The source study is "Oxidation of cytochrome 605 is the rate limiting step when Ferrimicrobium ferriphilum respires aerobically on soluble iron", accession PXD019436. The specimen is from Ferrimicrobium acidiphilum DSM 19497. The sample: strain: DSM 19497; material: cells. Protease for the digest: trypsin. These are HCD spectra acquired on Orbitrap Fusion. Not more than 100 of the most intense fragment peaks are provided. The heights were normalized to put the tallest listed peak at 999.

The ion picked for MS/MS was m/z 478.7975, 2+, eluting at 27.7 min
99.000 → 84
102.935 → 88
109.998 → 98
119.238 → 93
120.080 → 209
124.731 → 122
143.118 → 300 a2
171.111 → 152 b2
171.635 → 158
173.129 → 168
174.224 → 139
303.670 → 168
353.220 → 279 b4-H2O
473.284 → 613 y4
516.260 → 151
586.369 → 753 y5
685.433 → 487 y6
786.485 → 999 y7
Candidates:
1) AVTVLGQIR, confident
Modifications: none
Elemental formula: C42H77N13O12
Monoisotopic mass: 955.5815 Da
Share of listed intensity explained: 71%
Backbone bonds with an ion: 4 of 8
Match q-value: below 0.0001
Source protein: Aspartate--tRNA(Asp/Asn) ligase (aspS, A0A0D8FR63)
Neutral mass: 955.580 Da